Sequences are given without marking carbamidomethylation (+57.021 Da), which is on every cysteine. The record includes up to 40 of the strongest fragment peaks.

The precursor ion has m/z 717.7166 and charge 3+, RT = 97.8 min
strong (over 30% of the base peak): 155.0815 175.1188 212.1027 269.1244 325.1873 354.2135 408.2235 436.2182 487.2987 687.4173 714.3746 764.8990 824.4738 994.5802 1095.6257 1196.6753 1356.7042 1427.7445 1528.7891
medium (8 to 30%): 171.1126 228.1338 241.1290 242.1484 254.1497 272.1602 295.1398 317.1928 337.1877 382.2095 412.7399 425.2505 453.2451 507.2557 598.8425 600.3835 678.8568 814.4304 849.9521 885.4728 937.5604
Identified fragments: 175.1188 y1+; 317.1928 y3+; 487.2987 y5+; 600.3835 y6+; 687.4173 y7+; 824.4738 y8+; 412.7399 y8++; 937.5604 y9+; 994.5802 y10+; 1095.6257 y11+; 1196.6753 y12+; 598.8425 y12++; 1356.7042 y13+; 678.8568 y13++; 1427.7445 y14+; 714.3746 y14++; 1528.7891 y15+; 764.8990 y15++; 814.4304 y16++; 849.9521 y17++; 885.4728 y18++; 155.0815 b2+; 269.1244 b3+; 382.2095 b4+; 453.2451 b5+; 436.2182 b5-NH3+; 507.2557 b6-NH3+; 241.1290 a3+; 354.2135 a4+; 425.2505 a5+; 171.1126 int. AV; 212.1027 int. PN; 228.1338 int. NL; 242.1484 int. AAV; 254.1497 int. AVT-H2O; 272.1602 int. AVT; 325.1873 int. PNL
Peptide matches:
1. GPNLAAVTACTTGLHSIGLAAR (almost certain, 99%)
PTMs: only the fixed ones; Chemical formula: C91H155N29O29S; Calculated mass: 2150.1266 Da; Precursor error: +0.6 ppm; Intensity explained: 95%; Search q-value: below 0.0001; Organism: Cupriavidus metallidurans; Residues whose order the peaks leave open: G1-P2, G18-L19

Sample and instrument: Sample source (organism): Cupriavidus metallidurans CH34. Sample conditions: medium: Tris-buffered mineral salt medium with sodium gluconate. Cleavage enzyme: trypsin. The peptide ions were fragmented by HCD; the mass spectrometer was Orbitrap Exploris 480.